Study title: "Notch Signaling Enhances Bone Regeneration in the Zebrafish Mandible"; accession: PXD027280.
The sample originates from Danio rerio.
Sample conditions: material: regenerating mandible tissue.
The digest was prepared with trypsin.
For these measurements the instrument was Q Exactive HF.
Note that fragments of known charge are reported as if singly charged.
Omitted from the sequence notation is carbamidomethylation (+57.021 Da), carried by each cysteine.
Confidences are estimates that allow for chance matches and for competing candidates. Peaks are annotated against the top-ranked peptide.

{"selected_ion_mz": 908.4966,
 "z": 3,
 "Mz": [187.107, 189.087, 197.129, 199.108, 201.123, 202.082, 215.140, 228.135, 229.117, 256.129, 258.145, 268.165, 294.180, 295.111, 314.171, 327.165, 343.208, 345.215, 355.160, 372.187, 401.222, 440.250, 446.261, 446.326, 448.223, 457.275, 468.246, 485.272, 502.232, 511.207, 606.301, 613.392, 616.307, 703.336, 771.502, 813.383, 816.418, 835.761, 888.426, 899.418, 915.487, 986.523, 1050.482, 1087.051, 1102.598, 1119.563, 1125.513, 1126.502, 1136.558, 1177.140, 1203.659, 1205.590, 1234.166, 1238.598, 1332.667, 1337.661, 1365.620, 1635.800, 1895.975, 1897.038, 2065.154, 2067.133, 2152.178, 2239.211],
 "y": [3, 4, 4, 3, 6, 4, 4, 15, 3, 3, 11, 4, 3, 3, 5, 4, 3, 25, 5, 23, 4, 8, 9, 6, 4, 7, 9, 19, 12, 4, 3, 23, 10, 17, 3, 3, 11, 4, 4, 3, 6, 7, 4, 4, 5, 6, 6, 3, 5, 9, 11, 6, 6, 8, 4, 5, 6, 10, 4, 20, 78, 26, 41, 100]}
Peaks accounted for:
internal-TI-H2O 197.129
internal-TP 199.108
internal-IS 201.123
internal-TI 215.140
internal-LN 228.135
internal-SPA 256.129
b3 258.145
y3 345.215
b4-NH3 355.160
b4 372.187
y4 446.261
a5 457.275
b5-NH3 468.246
b5 485.272
y7 771.502
y18 1897.038
y20 2065.154
y21 2152.178
y22 2239.211
Peptide candidates:
1. SGLNISSPAPFGRPGQTIGDVLLTPTK: 90%
Modifications: none
Calculated mass: 2722.4654 Da
Explained intensity: 57%
Bond coverage: 9 of 26
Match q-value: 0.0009
Observed mass: 2722.468 Da
Residues the ladder does not order: S1-L3, P8-A9, P10-D20, V21-L23, P25-K27